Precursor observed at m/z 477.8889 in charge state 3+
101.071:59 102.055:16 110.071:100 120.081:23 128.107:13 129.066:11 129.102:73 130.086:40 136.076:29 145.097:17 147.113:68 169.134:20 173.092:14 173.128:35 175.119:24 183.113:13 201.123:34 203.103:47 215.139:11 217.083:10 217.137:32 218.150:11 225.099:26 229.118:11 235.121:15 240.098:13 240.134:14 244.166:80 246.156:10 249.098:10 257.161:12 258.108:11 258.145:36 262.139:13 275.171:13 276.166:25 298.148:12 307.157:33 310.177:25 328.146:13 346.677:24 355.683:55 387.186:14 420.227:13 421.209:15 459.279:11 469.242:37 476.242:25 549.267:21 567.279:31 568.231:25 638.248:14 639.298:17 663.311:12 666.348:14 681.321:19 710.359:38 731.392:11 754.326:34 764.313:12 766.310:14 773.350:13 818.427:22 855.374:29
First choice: [Carbamidomethyl]-AQHEDQVEQYK (prob. 75%); alternatively AQH[Carbamidomethyl]EDQVEQYK (prob. 5%)
The fragments leave the site open.
Peak labels, taking the likeliest candidate: a1 at 101.071, immonium E at 102.055, immonium H at 110.071, b1 at 129.066, y1-H2O at 129.102, y1-NH3 at 130.086, immonium Y at 136.076, y1 at 147.113, b2-NH3 at 240.098, y2 at 310.177, y3-H2O at 420.227, y3-NH3 at 421.209, y4-H2O at 549.267, y4 at 567.279, b5 at 638.248, y5 at 666.348, b6 at 766.310

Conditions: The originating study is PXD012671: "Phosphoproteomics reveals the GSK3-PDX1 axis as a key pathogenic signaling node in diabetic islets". The study's record names Homo sapiens and Mus musculus. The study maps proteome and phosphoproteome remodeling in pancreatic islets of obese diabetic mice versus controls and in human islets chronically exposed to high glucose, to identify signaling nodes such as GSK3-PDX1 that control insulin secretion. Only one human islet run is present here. Sample conditions: material: pancreatic islets. Protein digestion was performed with trypsin. These are HCD spectra acquired on Q Exactive.